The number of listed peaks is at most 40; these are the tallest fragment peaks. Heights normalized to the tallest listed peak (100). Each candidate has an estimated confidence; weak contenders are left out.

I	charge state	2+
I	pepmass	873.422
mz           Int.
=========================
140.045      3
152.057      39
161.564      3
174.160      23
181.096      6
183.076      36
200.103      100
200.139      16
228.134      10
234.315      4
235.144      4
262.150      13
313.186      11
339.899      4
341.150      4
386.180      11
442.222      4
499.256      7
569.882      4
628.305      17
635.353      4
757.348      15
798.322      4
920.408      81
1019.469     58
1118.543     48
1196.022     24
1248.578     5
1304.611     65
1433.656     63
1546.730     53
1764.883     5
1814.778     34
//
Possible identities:
- AQIEGEVVYEELGN(-nh3)GR - leaning, 70%
- other - doubtful, 30%
Peaks accounted for: [(386.180, "y4"), (757.348, "y7"), (920.408, "y8"), (1019.469, "y9"), (1304.611, "y12"), (1433.656, "y13"), (1546.730, "y14"), (200.103, "b2"), (313.186, "b3"), (442.222, "b4"), (499.256, "b5"), (628.305, "b6"), (1118.543, "b10"), (183.076, "b2-17")]

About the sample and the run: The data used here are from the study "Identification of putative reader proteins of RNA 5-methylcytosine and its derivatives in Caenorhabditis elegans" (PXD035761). The biological material was derived from Caenorhabditis elegans. Experimental condition: material: whole worm lysate, RNA bait pulldown; time: gravid adult; medium: NGM plates with E. coli HB101. Proteins were proteolysed with trypsin. MS/MS acquired on Q Exactive. Charge deconvolution was applied to those fragments whose charge was readable.